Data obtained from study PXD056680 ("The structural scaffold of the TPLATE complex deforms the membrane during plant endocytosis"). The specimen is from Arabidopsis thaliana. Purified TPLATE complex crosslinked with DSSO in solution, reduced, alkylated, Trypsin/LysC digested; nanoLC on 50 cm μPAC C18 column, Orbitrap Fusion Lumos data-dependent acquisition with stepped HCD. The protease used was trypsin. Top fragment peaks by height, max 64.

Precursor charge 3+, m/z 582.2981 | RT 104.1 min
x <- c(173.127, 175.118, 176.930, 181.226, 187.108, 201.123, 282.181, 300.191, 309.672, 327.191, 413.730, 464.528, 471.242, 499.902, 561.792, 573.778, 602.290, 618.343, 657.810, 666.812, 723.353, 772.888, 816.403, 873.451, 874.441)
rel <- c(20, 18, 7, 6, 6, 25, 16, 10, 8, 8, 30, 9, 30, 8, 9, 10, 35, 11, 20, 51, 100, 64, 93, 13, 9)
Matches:
#1 LSVSFLVSM(ox)M(ox)VLC(cam)AR (90%)
Modifications: oxidation on M9, oxidation on M10 and carbamidomethylation on C13
Theoretical neutral mass: 1743.8722 Da
Precursor mass error: +0.2 ppm
Explained intensity: 60%
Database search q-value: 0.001
Precursor neutral mass: 1743.872 Da
Order not shown by the fragments: S4-M10, V11-A14
Annotation: 175.118 = y1; 618.343 = y5; 309.672 = y5²⁺; 723.353 = y12²⁺; 772.888 = y13²⁺; 816.403 = y14²⁺; 201.123 = b2; 300.191 = b3; 282.181 = b3-H2O; 173.127 = a2; 187.108 = internal-SV